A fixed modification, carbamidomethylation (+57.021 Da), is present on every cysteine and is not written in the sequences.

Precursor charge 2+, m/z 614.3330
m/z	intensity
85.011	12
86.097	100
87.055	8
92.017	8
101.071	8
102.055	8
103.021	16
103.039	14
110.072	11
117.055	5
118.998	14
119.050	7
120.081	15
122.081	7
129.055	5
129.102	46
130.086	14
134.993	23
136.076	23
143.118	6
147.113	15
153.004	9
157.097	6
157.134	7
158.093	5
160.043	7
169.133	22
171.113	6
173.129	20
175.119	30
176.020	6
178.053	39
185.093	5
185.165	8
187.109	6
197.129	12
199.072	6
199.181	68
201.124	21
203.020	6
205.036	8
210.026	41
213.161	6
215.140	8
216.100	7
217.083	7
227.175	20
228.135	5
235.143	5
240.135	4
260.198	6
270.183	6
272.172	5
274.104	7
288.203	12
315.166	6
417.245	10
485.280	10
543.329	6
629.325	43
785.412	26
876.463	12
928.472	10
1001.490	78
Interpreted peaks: y1 +R at 175.119 | y2 +L at 288.203 | y3 +E at 417.245 | y5 +PD at 629.325 | y5^2 at 315.166 | y7 +GV at 785.412 | y9 +SE at 1001.490 | b2 +II at 227.175 | y1-NH3 at 158.093 | a2 at 199.181 | internal SEG at 274.104 | Imm-L/I at 86.097 | Imm-E at 102.055
Candidate: IISEGVPDELR
Confidence: high
PTMs: none
Precursor mass error: +0.6 ppm
Bond coverage: 6 of 10
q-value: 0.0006
From protein: RQC trigger complex subunit CUE3 (CUE3, P53137)
Observed mass: 1226.651 Da
Order not fixed by the main ion series: S3-E4, G5-V6, P7-D8

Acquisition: Species listed for the study: Chlamydomonas reinhardtii and Saccharomyces cerevisiae. Conditions of this sample: material: cell lysate; medium: full medium with 2% glucose; extract: GFP-Trap co-immunoprecipitation, on-bead tryptic digest. Proteins were subjected to digestion with trypsin. Instrument of acquisition: Q Exactive HF. Where isotope peaks gave a fragment's charge, it was converted to its singly charged m/z.